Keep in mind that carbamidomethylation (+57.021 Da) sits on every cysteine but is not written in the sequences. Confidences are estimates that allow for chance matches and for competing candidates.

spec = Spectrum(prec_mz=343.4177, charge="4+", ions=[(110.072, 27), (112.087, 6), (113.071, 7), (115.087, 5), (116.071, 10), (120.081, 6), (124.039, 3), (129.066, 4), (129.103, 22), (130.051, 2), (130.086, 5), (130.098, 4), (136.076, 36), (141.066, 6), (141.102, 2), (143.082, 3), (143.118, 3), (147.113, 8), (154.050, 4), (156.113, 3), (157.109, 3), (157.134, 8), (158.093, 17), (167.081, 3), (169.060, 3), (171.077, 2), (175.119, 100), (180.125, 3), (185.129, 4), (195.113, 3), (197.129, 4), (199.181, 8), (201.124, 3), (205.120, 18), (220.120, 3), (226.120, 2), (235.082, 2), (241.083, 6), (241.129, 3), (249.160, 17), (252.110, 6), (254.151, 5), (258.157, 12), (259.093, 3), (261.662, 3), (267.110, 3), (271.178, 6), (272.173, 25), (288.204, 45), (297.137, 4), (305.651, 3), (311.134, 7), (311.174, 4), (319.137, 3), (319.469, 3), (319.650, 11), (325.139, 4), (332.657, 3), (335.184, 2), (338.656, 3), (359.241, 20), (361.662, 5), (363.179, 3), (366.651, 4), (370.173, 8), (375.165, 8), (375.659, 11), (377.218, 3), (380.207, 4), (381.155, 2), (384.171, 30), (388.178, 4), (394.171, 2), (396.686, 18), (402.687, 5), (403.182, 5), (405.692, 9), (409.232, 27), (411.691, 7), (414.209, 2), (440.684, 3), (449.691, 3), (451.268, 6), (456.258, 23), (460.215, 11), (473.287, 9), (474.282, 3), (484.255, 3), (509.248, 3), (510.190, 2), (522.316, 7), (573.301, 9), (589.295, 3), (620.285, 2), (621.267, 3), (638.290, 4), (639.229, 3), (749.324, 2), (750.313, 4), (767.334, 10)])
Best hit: KNHEEEMNALR
Confidence: 0.99
Alternative assignments: none in contention
Modifications: none
Theoretical neutral mass: 1369.6408 Da
Cleavages seen: 8 of 10
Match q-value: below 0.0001
Observed mass: 1369.642 Da
Order taken from the database: K1-H3
Labelled peaks: 110.072 imm. H, 112.087 imm. R-NH3, 113.071 b2-H2O(2+), 157.109 y1-H2O, 157.134 int AL-CO, 158.093 y1-NH3, 175.119 y1, 180.125 y3(2+), 185.129 int AL, 226.120 b2-NH3, 241.083 int EE-H2O, 252.110 int NH, 259.093 int EE, 267.110 int HE, 271.178 y2-NH3, 288.204 y2, 311.134 b5-NH3(2+), 319.650 b5(2+), 359.241 y3, 363.179 b3-NH3, 375.165 b6-H2O(2+), 375.659 b6-NH3(2+), 380.207 b3, 381.155 int NHE, 384.171 b6(2+), 440.684 b7-H2O(2+), 449.691 b7(2+), 456.258 y4-NH3, 473.287 y4, 509.248 b4, 620.285 b5-H2O, 621.267 b5-NH3, 638.290 b5, 749.324 b6-H2O, 750.313 b6-NH3, 767.334 b6

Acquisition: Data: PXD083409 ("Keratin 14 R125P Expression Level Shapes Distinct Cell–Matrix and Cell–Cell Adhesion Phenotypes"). The sample under study is from Homo sapiens. Digestion: trypsin. The measurements were made on Q Exactive HF.